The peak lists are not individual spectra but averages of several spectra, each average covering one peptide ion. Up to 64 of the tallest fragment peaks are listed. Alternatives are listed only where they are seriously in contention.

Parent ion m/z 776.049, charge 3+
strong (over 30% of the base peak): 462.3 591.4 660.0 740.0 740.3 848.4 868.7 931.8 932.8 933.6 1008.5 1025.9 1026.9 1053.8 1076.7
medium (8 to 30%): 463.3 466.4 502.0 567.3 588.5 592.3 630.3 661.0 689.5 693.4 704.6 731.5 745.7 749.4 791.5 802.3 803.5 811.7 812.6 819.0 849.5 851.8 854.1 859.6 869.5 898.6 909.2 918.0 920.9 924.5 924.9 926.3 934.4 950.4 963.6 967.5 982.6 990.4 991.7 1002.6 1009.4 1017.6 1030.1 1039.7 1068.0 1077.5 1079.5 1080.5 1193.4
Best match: HLLEPVLEAMNAC[Carbamidomethyl]GSLEWTR (99%)
Monoisotopic mass: 2325.1246 Da; Intensity explained: 53%; Bond coverage: 13 of 19; Protein match: Octaprenyl diphosphate synthase (ispB, P0AD57); Protein's organism: Escherichia coli; Residues whose order the peaks leave open: H1-V6, L7-E8
Assigned peaks:
ion	m/z
b17++	932.8
b16++	868.7
b18++	1025.9
b12++	660.0
b19++	1076.7
y4+	591.4
b13++	740.0
b8+	931.8
y8+	1008.5
y3+	462.3
y7+	848.4
y5+	704.6
b6+	689.5
y4+ isotope	592.3
b9+	1002.6
y8+ isotope	1009.4
y9+	1079.5
b10++	567.3
y7+ isotope	849.5
b8++	466.4
b9++	502.0
y6+	791.5
y3+ isotope	463.3
y9+ isotope	1080.5

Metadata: Sample organism: Escherichia coli. Fragmentation | CID. Fragment tolerance: 0.5 m/z.